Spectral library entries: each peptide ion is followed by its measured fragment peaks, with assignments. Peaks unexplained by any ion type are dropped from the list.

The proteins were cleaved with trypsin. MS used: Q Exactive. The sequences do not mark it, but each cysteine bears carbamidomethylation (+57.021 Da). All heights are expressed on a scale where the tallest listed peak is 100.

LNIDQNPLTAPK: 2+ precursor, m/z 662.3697
[101.0715,6] immonium Q
[129.1026,16] y1-H2O
[130.0867,17] y1-NH3
[147.1131,17] y1
[183.1495,22] internal-PL-CO
[200.1398,47] a2
[211.1081,35] b2-NH3
[211.1444,13] internal-PL
[226.1553,10] y2-H2O
[228.1347,100] b2
[243.1090,7] internal-QN
[244.0932,14] internal-DQ
[244.1659,57] y2
[294.1818,18] internal-PLT-H2O
[312.1922,16] internal-PLT
[315.2030,20] y3
[325.1871,5] internal-NPL
[343.1611,6] internal-NID
[358.1359,10] internal-DQN
[383.2307,11] internal-PLTA
[416.2515,16] y4
[471.2195,5] internal-NIDQ
[626.3881,27] y6
[740.4305,7] y7
[868.4864,6] y8
[983.5154,16] y9
[1096.5996,6] y10
Est. probability: 99%